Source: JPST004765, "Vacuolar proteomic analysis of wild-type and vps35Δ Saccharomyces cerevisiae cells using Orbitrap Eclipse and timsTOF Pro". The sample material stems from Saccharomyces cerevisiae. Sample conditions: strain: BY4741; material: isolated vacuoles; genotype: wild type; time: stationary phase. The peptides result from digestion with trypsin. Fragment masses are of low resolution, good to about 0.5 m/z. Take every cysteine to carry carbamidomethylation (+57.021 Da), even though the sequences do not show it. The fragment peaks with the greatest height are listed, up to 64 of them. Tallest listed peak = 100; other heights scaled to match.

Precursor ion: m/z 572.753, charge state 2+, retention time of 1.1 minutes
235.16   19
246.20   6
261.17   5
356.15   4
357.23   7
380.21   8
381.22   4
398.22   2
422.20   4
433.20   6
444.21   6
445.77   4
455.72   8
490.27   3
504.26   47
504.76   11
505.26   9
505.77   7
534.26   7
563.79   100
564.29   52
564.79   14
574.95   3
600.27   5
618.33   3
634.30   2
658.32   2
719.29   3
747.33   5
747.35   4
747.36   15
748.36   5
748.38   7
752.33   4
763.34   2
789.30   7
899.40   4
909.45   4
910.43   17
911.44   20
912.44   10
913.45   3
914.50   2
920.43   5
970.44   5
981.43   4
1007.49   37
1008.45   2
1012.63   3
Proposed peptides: {"HPYEENEAR": "firm"}
Chemical formula: C48H69N15O18 | Calculated monoisotopic mass: 1143.4945 Da | Explained intensity: 57% | Cleavages seen: 6 of 8 | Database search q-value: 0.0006 | Protein's organism: Saccharomyces cerevisiae | Cleavage: one end was not made by the enzyme
Peak identities: 563.79: parent-H2O(2+), 504.26: y8(2+), 1007.49: y8, 235.16: b2, 910.43: y7, 747.36: y6, 380.21: b3-H2O, 455.72: y7(2+), 357.23: y3-H2O, 246.20: y2, 970.44: b8, 600.27: y5-H2O, 748.36: y6 isotope, 899.40: b7, 752.33: b6-H2O, 618.33: y5, 398.22: b3, 1008.45: y8 isotope